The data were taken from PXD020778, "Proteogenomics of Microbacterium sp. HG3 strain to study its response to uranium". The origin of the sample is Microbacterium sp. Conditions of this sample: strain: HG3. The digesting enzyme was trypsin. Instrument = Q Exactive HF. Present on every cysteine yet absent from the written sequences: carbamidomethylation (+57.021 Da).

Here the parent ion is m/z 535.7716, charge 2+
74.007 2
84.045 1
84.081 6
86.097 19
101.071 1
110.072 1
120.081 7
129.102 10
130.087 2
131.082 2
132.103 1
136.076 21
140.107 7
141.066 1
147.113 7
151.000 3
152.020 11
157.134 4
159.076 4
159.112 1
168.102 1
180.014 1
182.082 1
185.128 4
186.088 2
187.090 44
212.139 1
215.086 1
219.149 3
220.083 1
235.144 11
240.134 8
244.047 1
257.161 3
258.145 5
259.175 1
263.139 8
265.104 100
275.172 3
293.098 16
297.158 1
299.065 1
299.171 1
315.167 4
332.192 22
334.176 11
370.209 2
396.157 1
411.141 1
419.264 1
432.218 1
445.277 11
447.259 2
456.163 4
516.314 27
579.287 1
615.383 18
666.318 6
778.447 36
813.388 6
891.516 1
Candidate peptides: {"ASVFSFNGNK": "fairly high, 90%"}
Modifications: none
Elemental formula: C48H71N13O15
Matched intensity: 14%
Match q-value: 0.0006
Precursor neutral mass: 1069.529 Da
Order taken from the database: A1-S2, N7-N9
Marked peaks: y(1)-H2O (129.102), b(3)-H2O (240.134), y(1) (147.113), immonium F (120.081), y(7) (813.388), y(6) (666.318), immonium K-NH3 (84.081), b(3) (258.145), b(2) (159.076), y(1)-NH3 (130.087), a(2) (131.082), y(5) (579.287), y(4) (432.218), b(2)-H2O (141.066)